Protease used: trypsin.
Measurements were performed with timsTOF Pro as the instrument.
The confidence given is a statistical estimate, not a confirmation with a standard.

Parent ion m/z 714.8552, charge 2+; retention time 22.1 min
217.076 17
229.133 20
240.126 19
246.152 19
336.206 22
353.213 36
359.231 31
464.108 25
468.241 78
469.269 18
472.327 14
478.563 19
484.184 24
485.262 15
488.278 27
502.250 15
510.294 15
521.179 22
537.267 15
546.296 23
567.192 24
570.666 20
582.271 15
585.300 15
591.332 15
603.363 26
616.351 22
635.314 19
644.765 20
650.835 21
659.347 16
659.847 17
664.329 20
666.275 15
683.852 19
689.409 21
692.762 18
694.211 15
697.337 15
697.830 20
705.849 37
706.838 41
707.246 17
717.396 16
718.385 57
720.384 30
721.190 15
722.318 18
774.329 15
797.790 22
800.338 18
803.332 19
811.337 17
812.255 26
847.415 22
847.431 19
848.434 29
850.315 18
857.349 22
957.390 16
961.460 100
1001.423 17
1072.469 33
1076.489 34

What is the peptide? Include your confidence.
[Glu->pyro-Glu]-EKLDNEDMIIAR
Match probability: 85%
Alternatives: -

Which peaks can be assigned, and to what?
  961.460 y8
  468.241 b4
  718.385 y6
  705.849 precursor-H2O 2+
  353.213 b3
  1076.489 y9
  359.231 y3
  603.363 y5
  650.835 y11-NH3 2+
  229.133 y2-NH3
  246.152 y2
  847.431 y7
  659.847 y11 2+ M+1
  957.390 b8
  659.347 y11 2+
  472.327 y4

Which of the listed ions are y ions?
y2, y3, y4, y5, y6, y7, y8, y9 and y11.

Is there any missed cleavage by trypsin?
1 skipped, after K2.